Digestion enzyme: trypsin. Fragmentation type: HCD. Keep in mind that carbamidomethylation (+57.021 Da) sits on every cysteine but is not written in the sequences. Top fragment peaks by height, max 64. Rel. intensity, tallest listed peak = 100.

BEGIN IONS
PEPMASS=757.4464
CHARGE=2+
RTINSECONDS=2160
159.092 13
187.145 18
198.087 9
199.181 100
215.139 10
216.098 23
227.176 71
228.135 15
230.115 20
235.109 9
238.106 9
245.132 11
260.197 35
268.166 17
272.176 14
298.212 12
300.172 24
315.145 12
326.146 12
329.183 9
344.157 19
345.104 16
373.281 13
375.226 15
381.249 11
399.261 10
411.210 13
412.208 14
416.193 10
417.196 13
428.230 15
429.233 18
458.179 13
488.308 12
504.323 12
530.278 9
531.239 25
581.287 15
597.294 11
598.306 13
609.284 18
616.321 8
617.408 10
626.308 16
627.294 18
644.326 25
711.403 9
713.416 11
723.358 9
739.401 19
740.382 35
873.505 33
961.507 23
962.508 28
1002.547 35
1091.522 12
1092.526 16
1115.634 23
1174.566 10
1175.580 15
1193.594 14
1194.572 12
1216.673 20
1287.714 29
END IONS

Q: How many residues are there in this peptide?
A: Its length is 14 residues.

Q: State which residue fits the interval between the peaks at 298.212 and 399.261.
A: A difference of 101.049 is observed; it matches threonine (T), residue mass 101.048.

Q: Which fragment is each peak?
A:
ion	m/z
y(2) +IK	260.197
y(3) +D	375.226
y(4) +I	488.308
y(8)	873.505
y(9) +E	1002.547
y(10) +L	1115.634
y(11) +T	1216.673
y(12) +A	1287.714
b(2) +IL	227.176
b(3) +A	298.212
b(4) +T	399.261
b(4)-H2O	381.249
a(2)	199.181
int(NTI)	329.183

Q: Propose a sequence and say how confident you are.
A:
#1 ILATLEGNTIIDIK	0.99

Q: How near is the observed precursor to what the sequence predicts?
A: Calculated m/z 757.4454 implies an error of +1.3 ppm.

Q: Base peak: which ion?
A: Peak m/z 199.181 -> a(2): the first 2 residues (IL), charge 1+, minus CO.

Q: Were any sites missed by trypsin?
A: None present.

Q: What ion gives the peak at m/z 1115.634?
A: The ion y(10) accounts for m/z 1115.634: the last 10 residues (LEGNTIIDIK), charge 1+.